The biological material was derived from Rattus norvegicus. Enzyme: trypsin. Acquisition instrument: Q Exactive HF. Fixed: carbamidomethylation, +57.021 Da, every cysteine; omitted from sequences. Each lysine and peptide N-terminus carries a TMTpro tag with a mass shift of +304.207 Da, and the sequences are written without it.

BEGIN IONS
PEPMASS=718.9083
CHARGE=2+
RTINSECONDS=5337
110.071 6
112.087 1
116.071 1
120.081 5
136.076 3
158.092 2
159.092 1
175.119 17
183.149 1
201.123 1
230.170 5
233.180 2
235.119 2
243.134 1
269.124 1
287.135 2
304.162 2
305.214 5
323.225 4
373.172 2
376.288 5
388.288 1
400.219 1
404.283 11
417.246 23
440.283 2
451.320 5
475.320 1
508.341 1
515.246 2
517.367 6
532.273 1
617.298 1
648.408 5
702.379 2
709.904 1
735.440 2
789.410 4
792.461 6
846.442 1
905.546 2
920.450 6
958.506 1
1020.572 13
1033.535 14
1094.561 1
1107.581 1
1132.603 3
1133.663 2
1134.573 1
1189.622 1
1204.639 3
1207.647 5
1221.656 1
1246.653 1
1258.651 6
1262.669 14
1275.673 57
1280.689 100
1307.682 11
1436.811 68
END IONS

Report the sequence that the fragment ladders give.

Converting the precursor at m/z 718.9083 (2+) to neutral mass gives 1435.802 Da.

y-ion series, C-terminus onward, starting at 19.018 (water plus a proton):
y1 175.119: +156.101 = R
y2 304.162: +129.043 = E
y3 417.246: +113.084 = L/I
y4 532.273: +115.027 = D
y6 702.379: +170.106 = a gap consistent with A + V, or G + L/I
y7 789.410: +87.031 = S
y8 920.450: +131.040 = M
y9 1033.535: +113.085 = L/I
MH+ minus the last y ion: 403.27 = V with the terminal +304.21

Series: b; read from: N-terminus; start: a proton (1.007):
b1 404.283: +403.276 = V with the terminal +304.21
b2 517.367: +113.084 = L/I
b3 648.408: +131.041 = M
b4 735.440: +87.032 = S
b5 792.461: +57.021 = G
b6 905.546: +113.085 = L/I
b7 1020.572: +115.026 = D
b8 1133.663: +113.091 = L/I
MH+ less water exceeds the last b ion by 285.14, corresponding to a gap consistent with E + R, or V + W

The sequence assigned to this spectrum is VLMSGLDLER, and its computed mass is 1435.803 Da. The steps do not tell L from I, so the letters chosen there are not shown by the ladders.

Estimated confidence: secure
Ions assigned:
  112.087 imm(R-NH3)
  158.092 y(1)-NH3
  175.119 y(1)
  287.135 y(2)-NH3
  304.162 y(2)
  305.214 cleaved tag
  373.172 internal SGLD
  376.288 a(1)
  400.219 y(3)-NH3
  404.283 b(1)
  417.246 y(3)
  515.246 y(4)-NH3
  517.367 b(2)
  532.273 y(4)
  648.408 b(3)
  702.379 y(6)
  709.904 precursor-H2O++
  735.440 b(4)
  789.410 y(7)
  792.461 b(5)
  905.546 b(6)
  920.450 y(8)
  1020.572 b(7)
  1033.535 y(9)
  1133.663 b(8)
  1436.811 precursor